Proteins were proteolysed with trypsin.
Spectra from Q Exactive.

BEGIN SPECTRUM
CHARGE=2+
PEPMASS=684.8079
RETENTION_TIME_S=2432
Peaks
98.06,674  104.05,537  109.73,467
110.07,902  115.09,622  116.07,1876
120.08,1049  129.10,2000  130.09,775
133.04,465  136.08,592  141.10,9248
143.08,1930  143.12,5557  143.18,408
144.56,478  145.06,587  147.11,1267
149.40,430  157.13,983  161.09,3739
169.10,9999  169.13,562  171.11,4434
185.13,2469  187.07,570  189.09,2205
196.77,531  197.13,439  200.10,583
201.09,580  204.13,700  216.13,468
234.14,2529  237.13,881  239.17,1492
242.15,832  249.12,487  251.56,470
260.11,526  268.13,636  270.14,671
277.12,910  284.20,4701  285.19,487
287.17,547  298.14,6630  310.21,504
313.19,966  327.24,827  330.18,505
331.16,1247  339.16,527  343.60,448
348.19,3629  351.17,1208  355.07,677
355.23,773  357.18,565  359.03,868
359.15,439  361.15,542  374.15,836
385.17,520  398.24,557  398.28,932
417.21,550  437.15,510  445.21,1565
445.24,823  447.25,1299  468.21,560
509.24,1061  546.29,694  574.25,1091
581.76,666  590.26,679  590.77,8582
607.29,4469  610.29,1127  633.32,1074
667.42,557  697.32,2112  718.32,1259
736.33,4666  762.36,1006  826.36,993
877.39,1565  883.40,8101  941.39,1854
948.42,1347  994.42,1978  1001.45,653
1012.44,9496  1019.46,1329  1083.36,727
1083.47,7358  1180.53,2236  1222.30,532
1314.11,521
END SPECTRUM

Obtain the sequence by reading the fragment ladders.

The precursor, m/z 684.8079 with charge state 2+, has neutral mass 1367.601 Da.

The y series is read from the C-terminus and starts from water plus a proton (19.018):
y1 147.11: +128.09 = K
y2 234.14: +87.03 = S
y3 348.19: +114.05 = N
y4 447.25: +99.06 = V
y5 607.29: +160.04 = C(+57.02)
y6 736.33: +129.04 = E
y7 883.40: +147.07 = F
y8 1012.44: +129.04 = E
y9 1083.47: +71.03 = A
y10 1180.53: +97.06 = P
Step from the final y ion to the whole peptide (MH+): 188.08 = a gap that may be G + M, or S + T (this step gives no order)

b-ion series, N-terminus onward, starting at 1.007 (a proton):
b2 189.09: +188.08 = a gap that may be S + T (this step gives no order)
b4 357.18: +168.09 = a gap that may be A + P (this step gives no order)

Partial sequence: [gap 188.08]PAEFEC[Carbamidomethyl]VNSK.

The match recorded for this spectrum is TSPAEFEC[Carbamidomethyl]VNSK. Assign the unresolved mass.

Gap 188.08 -> TS (188.080)
The whole peptide comes to 1367.603 Da, against 1367.601 measured.

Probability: 99%
Assigned peaks:
* 120.08 = imm(F)
* 129.10 = y1-H2O
* 130.09 = y1-NH3
* 133.04 = imm(C(cam))
* 141.10 = PA-CO internal
* 147.11 = y1
* 161.09 = a2
* 169.10 = PA internal
* 189.09 = b2
* 201.09 = AE internal
* 216.13 = y2-H2O
* 234.14 = y2
* 249.12 = EF-CO internal
* 260.11 = C[Carbamidomethyl]V internal
* 268.13 = b3-H2O
* 277.12 = EF internal
* 298.14 = PAE internal
* 330.18 = y3-H2O
* 331.16 = y3-NH3
* 339.16 = b4-H2O
* 348.19 = y3
* 357.18 = b4
* 374.15 = C[Carbamidomethyl]VN internal
* 385.17 = SPAE internal
* 437.15 = FEC[Carbamidomethyl] internal
* 445.21 = PAEF internal
* 447.25 = y4
* 468.21 = b5-H2O
* 574.25 = PAEFE internal
* 581.76 = y10-H2O++
* 590.26 = y5-NH3
* 590.77 = y10++
* 607.29 = y5
* 718.32 = y6-H2O
* 736.33 = y6
* 883.40 = y7
* 994.42 = y8-H2O
* 1012.44 = y8
* 1083.47 = y9
* 1180.53 = y10
Likely co-fragmented peptide: GILAADESTGTM[Oxidation]GK [z=2] - b2 171.11, y2 204.13, b3 284.20, y3 351.17, b4 355.23, y5 509.24, y6 610.29, y7 697.32, y8 826.36, y9 941.39